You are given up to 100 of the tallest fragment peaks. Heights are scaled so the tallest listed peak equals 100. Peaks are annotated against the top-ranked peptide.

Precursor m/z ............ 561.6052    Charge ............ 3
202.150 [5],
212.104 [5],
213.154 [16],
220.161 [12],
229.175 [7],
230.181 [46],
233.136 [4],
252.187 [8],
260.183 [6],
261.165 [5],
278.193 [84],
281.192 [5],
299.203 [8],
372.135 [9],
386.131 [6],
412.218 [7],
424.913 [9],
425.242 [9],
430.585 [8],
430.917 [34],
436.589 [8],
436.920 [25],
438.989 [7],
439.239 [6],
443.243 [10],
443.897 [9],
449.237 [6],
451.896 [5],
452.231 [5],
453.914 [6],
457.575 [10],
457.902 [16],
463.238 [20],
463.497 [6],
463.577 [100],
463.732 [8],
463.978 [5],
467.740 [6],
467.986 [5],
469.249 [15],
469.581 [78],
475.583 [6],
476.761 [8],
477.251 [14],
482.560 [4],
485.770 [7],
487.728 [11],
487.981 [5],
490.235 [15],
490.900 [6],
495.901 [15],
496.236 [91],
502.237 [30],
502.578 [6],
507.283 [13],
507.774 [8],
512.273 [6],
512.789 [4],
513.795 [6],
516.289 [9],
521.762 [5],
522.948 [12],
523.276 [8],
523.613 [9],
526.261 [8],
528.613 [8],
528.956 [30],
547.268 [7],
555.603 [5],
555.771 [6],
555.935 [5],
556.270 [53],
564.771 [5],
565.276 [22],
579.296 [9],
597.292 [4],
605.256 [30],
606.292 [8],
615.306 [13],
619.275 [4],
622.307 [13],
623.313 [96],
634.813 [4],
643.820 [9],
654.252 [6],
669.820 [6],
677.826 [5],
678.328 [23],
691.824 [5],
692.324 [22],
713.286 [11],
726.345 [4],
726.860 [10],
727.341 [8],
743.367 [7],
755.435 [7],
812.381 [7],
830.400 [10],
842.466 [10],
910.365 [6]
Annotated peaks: [(252.187, "y2"), (412.218, "y3"), (526.261, "y4"), (623.313, "y5"), (755.435, "y6"), (842.466, "y7"), (485.770, "y8^2"), (615.306, "y11^2"), (643.820, "y12^2"), (230.181, "b2"), (713.286, "b7"), (606.292, "y5-17"), (476.761, "y8-18^2"), (477.251, "y8-17^2"), (634.813, "y12-18^2"), (678.328, "y13-98^2"), (726.860, "y14-98^2"), (213.154, "b2-17"), (299.203, "b3-98"), (743.367, "b8-98"), (830.400, "b9-98"), (910.365, "b9-18"), (555.603, "precursor-18^3"), (555.935, "precursor-17^3"), (372.135, "int PNC[Carbamidomethyl]")]
Peptide matches:
  K[Label:2H(4)]PS[Phospho]GSGDQSK[Label:2H(4)]PNC[Carbamidomethyl]TK[Label:2H(4)] (0.60)
  K[Label:2H(4)]PSGS[Phospho]GDQSK[Label:2H(4)]PNC[Carbamidomethyl]TK[Label:2H(4)] (0.40)
Protein's organism: Homo sapiens

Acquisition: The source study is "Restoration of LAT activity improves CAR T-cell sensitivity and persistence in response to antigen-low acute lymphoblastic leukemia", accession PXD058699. The sample was prepared from Homo sapiens. Experimental condition: strain: Jurkat (CD22BBz CAR clone) co-incubated with NALM6; material: cells; time: 15 min co-incubation; extract: phosphopeptides (TiO2 and Fe-NTA enrichment); fraction: high pH fraction 11. Proteins were subjected to digestion with trypsin. Mass spectrometer: Q Exactive HF-X. Fragmentation method: HCD.